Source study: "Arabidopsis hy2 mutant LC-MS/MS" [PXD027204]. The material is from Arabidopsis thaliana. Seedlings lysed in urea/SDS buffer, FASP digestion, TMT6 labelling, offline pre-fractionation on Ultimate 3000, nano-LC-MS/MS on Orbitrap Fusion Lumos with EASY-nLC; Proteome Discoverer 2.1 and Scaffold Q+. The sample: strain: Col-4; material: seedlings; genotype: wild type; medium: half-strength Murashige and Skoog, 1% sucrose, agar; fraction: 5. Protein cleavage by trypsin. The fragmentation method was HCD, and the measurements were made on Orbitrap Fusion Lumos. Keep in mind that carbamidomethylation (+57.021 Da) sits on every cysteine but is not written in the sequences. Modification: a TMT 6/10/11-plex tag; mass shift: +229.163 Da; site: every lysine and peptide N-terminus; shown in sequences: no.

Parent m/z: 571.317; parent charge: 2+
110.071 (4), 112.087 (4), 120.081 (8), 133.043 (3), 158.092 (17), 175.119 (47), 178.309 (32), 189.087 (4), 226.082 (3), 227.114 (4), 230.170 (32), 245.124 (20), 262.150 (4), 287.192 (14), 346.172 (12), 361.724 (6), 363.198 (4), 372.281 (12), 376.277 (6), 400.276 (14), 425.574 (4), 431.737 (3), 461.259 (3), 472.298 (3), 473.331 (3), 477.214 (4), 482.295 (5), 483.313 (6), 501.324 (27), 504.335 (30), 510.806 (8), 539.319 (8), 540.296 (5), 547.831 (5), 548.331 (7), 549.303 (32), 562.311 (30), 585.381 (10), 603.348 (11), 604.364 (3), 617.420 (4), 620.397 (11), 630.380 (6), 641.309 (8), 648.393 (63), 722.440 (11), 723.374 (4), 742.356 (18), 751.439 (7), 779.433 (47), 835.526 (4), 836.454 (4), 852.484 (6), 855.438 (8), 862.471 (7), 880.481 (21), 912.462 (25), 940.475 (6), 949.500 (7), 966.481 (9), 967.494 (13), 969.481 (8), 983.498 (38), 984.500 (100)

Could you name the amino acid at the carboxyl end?
Arginine (R)

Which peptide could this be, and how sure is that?
GITFMTSR
Confidence in the match: 99%

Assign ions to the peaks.
mz,ion
112.09,immonium R-NH3
120.08,immonium F
158.09,y1-NH3
175.12,y1
189.09,int(TS)
230.17,cleaved tag
245.12,y2-NH3
262.15,y2
287.19,b1
346.17,y3-NH3
363.20,y3
372.28,a2
400.28,b2
473.33,a3
477.21,y4-NH3
483.31,b3-H2O
501.32,b3
562.31,precursor-H2O^2+
620.40,a4
630.38,b4-H2O
641.31,y5
648.39,b4
742.36,y6
751.44,a5
779.43,b5
852.48,a6
855.44,y7
862.47,b6-H2O
880.48,b6
949.50,b7-H2O
Probably co-isolated: EILHIQGGQCGNQIGAK [z=4] - y1 376.28, b2 472.30, y3 504.34, b3 585.38, y4 617.42, b4 722.44, b5 835.53